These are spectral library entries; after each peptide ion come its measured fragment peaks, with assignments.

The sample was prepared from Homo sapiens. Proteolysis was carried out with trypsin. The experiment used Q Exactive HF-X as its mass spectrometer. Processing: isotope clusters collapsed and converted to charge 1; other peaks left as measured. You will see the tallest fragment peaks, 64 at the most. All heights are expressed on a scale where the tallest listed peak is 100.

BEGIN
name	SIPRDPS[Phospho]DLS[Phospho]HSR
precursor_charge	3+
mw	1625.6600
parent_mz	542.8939
Mass	abundance %	annotation
201.124	4	b2
209.801	1
235.109	1
251.103	1
254.161	1
260.108	2
262.152	1	y2
278.192	2
282.180	2
356.216	1
358.219	1
369.188	5
399.211	1	y3
419.242	3
445.240	1
446.285	3
468.231	2	y4-H3PO4
493.796	2
494.225	1
515.305	1
569.306	6	b5
576.314	2
581.315	3	y5-H3PO4
581.322	4
624.810	3
628.392	2
650.289	6
664.352	1
674.292	1
729.437	6
793.362	5
827.418	3
832.407	1
840.368	2
850.409	2	b8-H3PO4
862.419	5
889.469	1
969.468	1
987.563	2
1163.696	2
1212.580	6
1212.591	1
1230.599	100
1250.681	2
1310.562	1
1328.576	20	y11-H3PO4
1365.715	3
1430.717	2
END
ID confidence: near certain